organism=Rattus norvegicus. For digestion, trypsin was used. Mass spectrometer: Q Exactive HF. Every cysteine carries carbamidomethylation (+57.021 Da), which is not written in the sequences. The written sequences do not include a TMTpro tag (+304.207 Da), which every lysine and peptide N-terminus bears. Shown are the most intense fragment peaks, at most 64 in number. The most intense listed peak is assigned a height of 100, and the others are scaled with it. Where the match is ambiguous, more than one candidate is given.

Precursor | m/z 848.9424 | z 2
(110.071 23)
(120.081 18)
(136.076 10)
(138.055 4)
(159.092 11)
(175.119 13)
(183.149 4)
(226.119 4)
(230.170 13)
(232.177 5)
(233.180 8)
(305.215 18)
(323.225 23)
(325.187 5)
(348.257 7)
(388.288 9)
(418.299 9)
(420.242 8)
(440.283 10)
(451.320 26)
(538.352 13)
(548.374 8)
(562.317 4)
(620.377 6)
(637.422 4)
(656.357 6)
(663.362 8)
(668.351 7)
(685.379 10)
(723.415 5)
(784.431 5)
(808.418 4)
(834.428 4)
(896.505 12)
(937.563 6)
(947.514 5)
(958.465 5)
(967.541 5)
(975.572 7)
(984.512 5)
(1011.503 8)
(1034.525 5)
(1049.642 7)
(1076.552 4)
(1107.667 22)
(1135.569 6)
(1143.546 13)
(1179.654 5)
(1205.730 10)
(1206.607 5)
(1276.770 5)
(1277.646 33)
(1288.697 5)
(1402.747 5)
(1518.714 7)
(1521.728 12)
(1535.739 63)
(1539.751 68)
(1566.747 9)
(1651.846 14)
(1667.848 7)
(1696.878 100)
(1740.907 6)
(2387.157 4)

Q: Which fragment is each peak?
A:
ion	m/z
imm. Y	136.076
imm. W	159.092
y1+	175.119
whole tag	305.215
b1+	420.242
b3+	562.317
b4+	663.362
y5-NH3+	668.351
y5+	685.379
b5-H2O+	808.418
y7+	1034.525
y8+	1135.569
y9+	1206.607
y10+	1277.646
prec+	1696.878

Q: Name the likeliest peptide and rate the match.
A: DAATYWPLNWR [99%]

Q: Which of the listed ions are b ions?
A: b1, b3 and b4.

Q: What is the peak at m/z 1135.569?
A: The peak at m/z 1135.569 belongs to y8+, i.e. the last 8 residues (TYWPLNWR), charge 1+.

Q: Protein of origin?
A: Putative E3 ubiquitin-protein ligase UBR7 (Ubr7, F7F1G3), residues 320 to 330.